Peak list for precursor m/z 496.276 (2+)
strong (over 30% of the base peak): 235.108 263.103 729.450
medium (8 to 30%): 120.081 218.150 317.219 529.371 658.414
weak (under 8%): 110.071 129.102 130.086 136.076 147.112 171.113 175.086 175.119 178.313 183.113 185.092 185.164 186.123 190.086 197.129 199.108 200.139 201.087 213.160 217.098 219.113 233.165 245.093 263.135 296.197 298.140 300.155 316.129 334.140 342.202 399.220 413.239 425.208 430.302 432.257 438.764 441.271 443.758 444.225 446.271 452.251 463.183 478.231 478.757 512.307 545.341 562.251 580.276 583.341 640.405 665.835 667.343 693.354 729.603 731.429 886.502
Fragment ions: {"147.112": "y1 +K", "218.150": "y2 +A", "317.219": "y3 +V", "430.302": "y4 +I", "529.371": "y5 +V", "658.414": "y6 +E", "729.450": "y7 +A", "438.764": "y8 2+ +F", "263.103": "b2 +DF", "334.140": "b3 +A", "463.183": "b4 +E", "562.251": "b5 +V", "129.102": "y1-H2O", "130.086": "y1-NH3", "200.139": "y2-H2O", "640.405": "y6-H2O", "245.093": "b2-H2O", "316.129": "b3-H2O", "235.108": "a2", "171.113": "internal VA", "185.164": "internal VI-CO", "201.087": "internal AE", "213.160": "internal VI", "219.113": "internal FA", "300.155": "internal AEV", "342.202": "internal EVI", "413.239": "internal AEVI", "441.271": "internal EVIV", "120.081": "imm F"}
Top candidate: DFAEVIVAK (confidence 0.99)
PTMs: none; Explained intensity: 81%; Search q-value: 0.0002; Observed mass: 990.537 Da

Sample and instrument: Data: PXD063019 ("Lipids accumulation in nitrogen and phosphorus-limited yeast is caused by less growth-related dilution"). Species in the dataset: Yarrowia lipolytica and Rhodotorula toruloides. Recorded for this sample: strain: IFO0880; material: cells; method: label-free data-dependent acquisition, Orbitrap Fusion Lumos. Proteolysis: trypsin. Fragmentation type: HCD.